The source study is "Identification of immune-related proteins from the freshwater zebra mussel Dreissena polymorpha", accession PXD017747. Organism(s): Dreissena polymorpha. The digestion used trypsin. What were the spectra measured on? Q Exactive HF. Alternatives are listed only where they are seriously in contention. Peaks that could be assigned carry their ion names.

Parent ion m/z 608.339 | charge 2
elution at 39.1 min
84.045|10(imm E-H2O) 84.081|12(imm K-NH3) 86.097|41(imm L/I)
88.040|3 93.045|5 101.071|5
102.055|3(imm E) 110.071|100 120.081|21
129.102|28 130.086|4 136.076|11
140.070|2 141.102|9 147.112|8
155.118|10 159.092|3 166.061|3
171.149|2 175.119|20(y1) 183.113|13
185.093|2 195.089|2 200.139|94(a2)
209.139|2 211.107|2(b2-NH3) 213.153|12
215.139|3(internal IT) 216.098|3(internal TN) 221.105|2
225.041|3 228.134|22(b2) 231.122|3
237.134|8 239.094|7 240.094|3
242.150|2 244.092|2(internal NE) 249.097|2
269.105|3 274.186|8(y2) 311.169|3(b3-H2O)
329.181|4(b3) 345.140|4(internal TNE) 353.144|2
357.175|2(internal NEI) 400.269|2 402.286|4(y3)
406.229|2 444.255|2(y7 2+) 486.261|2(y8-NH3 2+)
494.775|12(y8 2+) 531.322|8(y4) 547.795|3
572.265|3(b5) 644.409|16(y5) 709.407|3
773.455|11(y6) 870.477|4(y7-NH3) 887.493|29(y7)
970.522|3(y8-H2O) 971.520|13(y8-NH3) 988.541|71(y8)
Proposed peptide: NITNEIEKVR 99%
Modifications: none
Calculated monoisotopic mass: 1214.6619 Da
Share of listed intensity explained: 58%
Cleavages seen: 8 of 9
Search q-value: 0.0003
Source protein: Transglutaminase-like domain-containing protein (DPMN_165243, A0A9D4EVQ6)
Position in protein: 674-683
Organism: Dreissena polymorpha
Order taken from the database: N1-I2